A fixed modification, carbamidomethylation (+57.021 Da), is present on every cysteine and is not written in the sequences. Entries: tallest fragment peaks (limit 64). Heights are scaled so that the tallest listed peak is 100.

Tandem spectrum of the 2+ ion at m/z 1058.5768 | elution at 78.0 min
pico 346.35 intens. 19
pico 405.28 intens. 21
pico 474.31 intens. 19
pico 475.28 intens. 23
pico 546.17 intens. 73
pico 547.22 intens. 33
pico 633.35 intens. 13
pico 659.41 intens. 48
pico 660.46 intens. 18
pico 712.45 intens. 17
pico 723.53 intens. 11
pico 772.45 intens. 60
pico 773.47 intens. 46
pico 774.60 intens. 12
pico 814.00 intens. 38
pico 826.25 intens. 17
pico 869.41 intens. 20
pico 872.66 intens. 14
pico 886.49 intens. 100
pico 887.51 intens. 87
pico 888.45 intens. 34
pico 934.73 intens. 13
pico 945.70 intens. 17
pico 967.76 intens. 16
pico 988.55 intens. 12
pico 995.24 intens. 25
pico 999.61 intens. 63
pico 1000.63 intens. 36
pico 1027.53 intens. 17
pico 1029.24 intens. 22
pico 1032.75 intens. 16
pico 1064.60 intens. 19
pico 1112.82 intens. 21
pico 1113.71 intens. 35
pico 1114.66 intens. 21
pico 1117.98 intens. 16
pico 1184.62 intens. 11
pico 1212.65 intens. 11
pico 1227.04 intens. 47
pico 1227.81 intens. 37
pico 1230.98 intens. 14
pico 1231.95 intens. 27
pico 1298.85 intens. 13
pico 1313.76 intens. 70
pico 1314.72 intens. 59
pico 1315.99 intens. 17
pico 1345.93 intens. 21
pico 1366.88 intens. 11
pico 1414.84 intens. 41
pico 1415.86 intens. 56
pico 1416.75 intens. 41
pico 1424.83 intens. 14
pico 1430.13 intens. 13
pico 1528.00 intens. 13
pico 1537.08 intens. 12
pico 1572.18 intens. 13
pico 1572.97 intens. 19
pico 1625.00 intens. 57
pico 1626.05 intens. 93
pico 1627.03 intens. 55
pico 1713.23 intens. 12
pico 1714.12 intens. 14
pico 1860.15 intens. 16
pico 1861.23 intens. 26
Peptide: EKFSPLTSNLINLLAENGR [99%]
Modifications: none
Monoisotopic mass: 2115.1324 Da
Mass error: +3.1 ppm
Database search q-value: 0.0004
Residues whose order the peaks leave open: E1-F3, S8-N9, A15-E16, N17-R19
Labelled peaks: y3 (346.35) | b3 (405.28) | b4-H2O (474.31) | y4 or b4-NH3 (475.28) | y5 (546.17) | y5 M+1 (547.22) | y6 (659.41) | y6 M+1 (660.46) | y7 (772.45) | y8-NH3 (869.41) | y8 (886.49) | y9 (999.61) | y9 M+1 (1000.63) | y10 (1112.82) | b11-H2O (1212.65) | y12 (1313.76) | y12 M+1 (1314.72) | y13 (1414.84) | y14 (1528.00) | y15 (1625.00)

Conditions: The sample was prepared from Sus scrofa domesticus. Sample details: strain: Pietrain; material: epididymal spermatozoa; health: mature fertile; fraction: gel band 14; extract: SDS extraction, SDS-PAGE in-gel tryptic digest. Protein digestion was performed with trypsin. The instrument in this experiment was LTQ Orbitrap Velos; ions were fragmented by CID. Fragment m/z values are accurate only to about 0.5.